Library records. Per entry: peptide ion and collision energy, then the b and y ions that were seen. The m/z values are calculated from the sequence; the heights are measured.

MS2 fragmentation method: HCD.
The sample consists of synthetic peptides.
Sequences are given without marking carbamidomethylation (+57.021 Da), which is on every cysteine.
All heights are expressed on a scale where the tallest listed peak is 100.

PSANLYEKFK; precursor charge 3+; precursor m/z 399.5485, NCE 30
147.113 20 y1
185.092 17 b2
256.129 19 b3
294.181 58 y2
357.695 5 y5++
370.172 100 b4
414.237 3 y6++
422.276 29 y3
471.258 7 y7++
483.256 47 b5
506.777 5 y8++
550.293 17 y9++
551.319 66 y4
646.320 2 b6
714.382 53 y5
827.466 14 y6
941.509 12 y7

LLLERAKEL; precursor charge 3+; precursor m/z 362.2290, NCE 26
132.102 12 y1
227.175 13 b2
261.145 2 y2
308.692 2 y5++
373.214 15 y6++
389.239 3 y3
429.756 100 y7++
477.293 8 b8++
486.298 69 y8++
616.378 6 y5
745.420 40 y6
858.504 16 y7

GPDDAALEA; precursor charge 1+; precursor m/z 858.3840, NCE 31
155.081 7 b2
219.098 5 y2
270.108 47 b3
332.182 5 y3
385.135 100 b4
403.219 2 y4
456.173 46 b5
527.210 54 b6
640.294 25 b7
769.336 14 b8

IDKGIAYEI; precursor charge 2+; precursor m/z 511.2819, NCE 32
132.102 100 y1
229.118 8 b2
261.145 10 y2
299.682 2 b6++
357.213 7 b3
381.213 2 b7++
397.226 3 y7++
414.235 21 b4
424.208 5 y3
495.245 2 y4
527.319 21 b5
598.356 46 b6
761.419 41 b7
793.445 10 y7
890.462 25 b8
908.472 19 y8

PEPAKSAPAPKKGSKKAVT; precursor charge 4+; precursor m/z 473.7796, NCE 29
120.066 7 y1
219.134 3 y2
227.103 44 b2
262.147 2 b5++
305.663 2 b6++
324.155 2 b3
341.182 11 b7++
345.711 2 y7++
395.193 6 b4
401.568 2 b12+++
404.587 28 y12+++
409.758 6 y8++
418.266 2 y4
425.227 1 b9++
428.266 4 y13+++
457.277 2 y14+++
499.975 4 y15+++
522.332 31 y10++
523.287 3 b5
523.654 4 y16+++
556.005 100 y17+++
557.851 7 y11++
591.684 5 b18+++
599.019 5 y18+++
606.377 46 y12++
641.896 6 y13++
681.357 3 b7
685.412 14 y14++
690.414 8 y7
749.459 6 y15++
784.978 3 y16++
818.509 4 y8
1043.657 1 y10

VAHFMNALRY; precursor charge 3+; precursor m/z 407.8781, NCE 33
182.081 31 y1
308.172 93 b3
338.182 68 y2
451.266 100 y3
455.240 41 b4
522.303 85 y4
586.281 17 b5
636.346 55 y5
700.324 10 b6
767.387 23 y6
914.455 54 y7

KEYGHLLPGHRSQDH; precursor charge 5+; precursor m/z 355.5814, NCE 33
156.077 100 y1
258.145 1 b2
260.456 19 y6+++
271.104 17 y2
308.148 9 b5++
311.814 26 y8+++
321.651 21 y5++
364.690 11 b6++
390.181 47 y6++
418.692 59 y7++
421.232 3 b7++
432.890 6 y11+++
451.897 5 y12+++
467.218 74 y8++
478.230 4 b4
486.194 7 y4
506.252 4 y13+++
523.760 6 y9++
580.302 1 y10++
615.289 18 b5
642.295 9 y5
728.373 4 b6
779.354 13 y6
836.376 5 y7
933.429 3 y8

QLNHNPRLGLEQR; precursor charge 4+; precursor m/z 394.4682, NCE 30
175.119 25 y1
303.178 70 y2
407.227 11 y10+++
432.220 32 y3
436.259 5 y7++
445.241 5 y11+++
482.936 3 y12+++
484.785 100 y8++
515.781 3 b9++
541.807 43 y9++
545.304 3 y4
602.326 11 y5
610.336 10 y10++
667.358 7 y11++
715.410 12 y6

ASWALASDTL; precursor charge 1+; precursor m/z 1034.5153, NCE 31
159.076 2 b2
233.150 9 y2
345.156 68 b3
416.193 100 b4
435.209 3 y4
506.246 6 y5
529.277 36 b5
600.314 14 b6
619.330 8 y6
687.346 3 b7
690.367 3 y7
802.373 2 b8
903.421 4 b9

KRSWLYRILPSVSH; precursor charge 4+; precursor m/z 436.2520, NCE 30
156.077 100 y1
171.592 1 y3++
243.109 57 y2
263.635 51 y5++
279.661 2 b4++
320.177 3 y6++
330.859 9 b7+++
336.203 4 b5++
342.177 19 y3
368.554 13 b8+++
406.249 24 b9+++
429.209 55 y4
438.600 7 b10+++
454.769 2 y8++
467.610 3 b11+++
495.785 19 b7++
526.262 60 y5
536.301 50 y9++
538.635 9 y13+++
552.327 25 b8++
558.315 3 b4
592.843 18 y10++
608.869 66 b9++
700.912 23 b11++
750.446 10 b12++

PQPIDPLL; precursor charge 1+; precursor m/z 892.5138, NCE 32
226.119 100 b2
245.186 6 y2
323.171 11 b3
342.239 46 y3
436.255 15 b4
457.266 25 y4
551.282 47 b5
648.335 2 b6
667.403 59 y6
761.419 4 b7
795.461 3 y7